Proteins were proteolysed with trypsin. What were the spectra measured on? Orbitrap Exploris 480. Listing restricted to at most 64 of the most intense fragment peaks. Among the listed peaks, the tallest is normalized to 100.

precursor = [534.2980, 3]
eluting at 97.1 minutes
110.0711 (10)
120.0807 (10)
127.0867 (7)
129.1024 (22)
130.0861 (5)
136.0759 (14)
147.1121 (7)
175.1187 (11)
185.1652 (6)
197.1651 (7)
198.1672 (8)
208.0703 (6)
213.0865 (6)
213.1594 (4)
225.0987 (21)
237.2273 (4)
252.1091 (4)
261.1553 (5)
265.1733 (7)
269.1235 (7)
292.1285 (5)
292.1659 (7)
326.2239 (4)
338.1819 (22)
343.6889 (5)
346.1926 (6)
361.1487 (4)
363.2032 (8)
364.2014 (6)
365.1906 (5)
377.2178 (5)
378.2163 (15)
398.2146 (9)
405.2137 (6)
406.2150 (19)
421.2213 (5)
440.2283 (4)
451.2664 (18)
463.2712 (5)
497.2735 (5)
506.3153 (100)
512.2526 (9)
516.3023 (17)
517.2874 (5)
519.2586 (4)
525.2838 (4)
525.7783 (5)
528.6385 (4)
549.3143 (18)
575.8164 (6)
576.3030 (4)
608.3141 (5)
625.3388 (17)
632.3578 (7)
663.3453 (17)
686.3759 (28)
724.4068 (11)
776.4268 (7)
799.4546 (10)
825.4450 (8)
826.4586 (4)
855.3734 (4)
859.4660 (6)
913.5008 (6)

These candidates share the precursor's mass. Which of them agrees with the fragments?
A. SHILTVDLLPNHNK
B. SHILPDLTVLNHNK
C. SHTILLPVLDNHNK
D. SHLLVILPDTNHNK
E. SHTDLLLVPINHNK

Option B: SHILPDLTVLNHNK. Ion matches (b and y): 10 for A, 14 for B, 6 for C, 9 for D and 6 for E.

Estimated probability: 99%
Labelled peaks: 110.0711 [immonium H] | 129.1024 [y1-H2O] | 130.0861 [y1-NH3] | 147.1121 [y1] | 225.0987 [b2] | 261.1553 [y2] | 338.1819 [b3] | 365.1906 [internal LNH] | 398.2146 [y3] | 451.2664 [b4] | 512.2526 [y4] | 575.8164 [y10^2+] | 608.3141 [y5-NH3] | 625.3388 [y5] | 632.3578 [y11^2+] | 663.3453 [b6] | 724.4068 [y6] | 776.4268 [b7] | 825.4450 [y7] | 859.4660 [b8-H2O]